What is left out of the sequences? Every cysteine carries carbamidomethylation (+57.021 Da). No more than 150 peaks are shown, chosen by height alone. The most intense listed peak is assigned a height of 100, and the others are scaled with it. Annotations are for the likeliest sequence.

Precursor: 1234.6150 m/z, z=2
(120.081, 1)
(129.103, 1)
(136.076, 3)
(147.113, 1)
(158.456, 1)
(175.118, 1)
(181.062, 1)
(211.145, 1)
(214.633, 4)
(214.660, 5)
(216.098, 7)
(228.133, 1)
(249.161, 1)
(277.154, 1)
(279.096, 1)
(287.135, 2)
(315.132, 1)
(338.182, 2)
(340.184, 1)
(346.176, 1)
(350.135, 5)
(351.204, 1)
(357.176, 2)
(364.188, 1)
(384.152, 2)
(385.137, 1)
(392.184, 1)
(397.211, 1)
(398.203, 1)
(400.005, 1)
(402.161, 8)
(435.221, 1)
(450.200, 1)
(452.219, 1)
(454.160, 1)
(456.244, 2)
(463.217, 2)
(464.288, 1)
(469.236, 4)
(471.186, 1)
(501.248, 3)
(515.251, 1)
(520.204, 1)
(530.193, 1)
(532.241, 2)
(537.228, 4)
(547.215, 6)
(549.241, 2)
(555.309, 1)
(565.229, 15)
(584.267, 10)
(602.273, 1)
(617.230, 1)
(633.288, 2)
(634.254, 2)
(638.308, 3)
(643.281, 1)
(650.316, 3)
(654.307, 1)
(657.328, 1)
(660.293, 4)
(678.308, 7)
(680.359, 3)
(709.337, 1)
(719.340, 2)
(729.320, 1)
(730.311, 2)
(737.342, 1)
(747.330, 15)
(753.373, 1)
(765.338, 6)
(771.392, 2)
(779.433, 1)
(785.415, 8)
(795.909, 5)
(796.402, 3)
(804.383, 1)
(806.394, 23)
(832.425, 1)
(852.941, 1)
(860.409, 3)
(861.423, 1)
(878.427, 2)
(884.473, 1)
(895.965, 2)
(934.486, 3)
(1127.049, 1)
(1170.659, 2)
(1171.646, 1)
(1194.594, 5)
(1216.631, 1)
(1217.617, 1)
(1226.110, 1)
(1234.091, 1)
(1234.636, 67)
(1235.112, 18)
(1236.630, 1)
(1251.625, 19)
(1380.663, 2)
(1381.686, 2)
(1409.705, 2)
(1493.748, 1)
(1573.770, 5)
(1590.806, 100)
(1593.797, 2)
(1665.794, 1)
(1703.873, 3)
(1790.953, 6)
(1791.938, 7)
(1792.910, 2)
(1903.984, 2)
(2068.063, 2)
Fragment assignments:
Imm-Y 136.076
int. IP 211.145
b2 216.098
int. YI-28 249.161
int. YI 277.154
int. DY 279.096
b3 287.135
int. QAD 315.132
y2 338.182
int. PIE 340.184
int. YIS-18 346.176
int. ADY 350.135
int. YIS 364.188
b4-18 384.152
b4-17 385.137
int. DYI 392.184
int. PIEG 397.211
b4 402.161
int. ADYI 463.217
y3 501.248
a5 537.228
b5-18 547.215
b5 565.229
y4 638.308
a6 650.316
int. PIEGPY 657.328
b6-18 660.293
b6 678.308
y5 709.337
a7 737.342
b7-18 747.330
b7 765.338
y13^2+ 795.909
y6 806.394
b8-18 860.409
b8 878.427
y15^2+ 895.965
y7 934.486
y19^2+ 1127.049
y9 1194.594
b11 1217.617
parent-17^2+ 1226.110
y10 1251.625
y11 1380.663
y12 1493.748
y13-17 1573.770
y13 1590.806
y14 1703.873
y15 1790.953
y16 1903.984
Top candidate: SQADYISIPIEGPYKPAHYRY
ID confidence: very high, 99%
Alternative assignments: -
Elemental formula: C115H166N28O33 | Monoisotopic mass: 2467.2172 Da | Error: -0.7 ppm | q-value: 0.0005 | Protein: Adenosylhomocysteinase (LOC100825651, A0A0Q3HJQ0) | Position in protein: 465-485 | Taxon: Brachypodium distachyon | Measured neutral mass: 2467.215 Da

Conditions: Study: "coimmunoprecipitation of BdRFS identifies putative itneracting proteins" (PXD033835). Source organism: Brachypodium distachyon. Sample conditions: material: leaf; health: healthy; extract: co-immunoprecipitation eluate, in-gel trypsin digest. Proteins were proteolysed with trypsin. Data were collected on Q Exactive HF. Charge deconvolution was applied to those fragments whose charge was readable.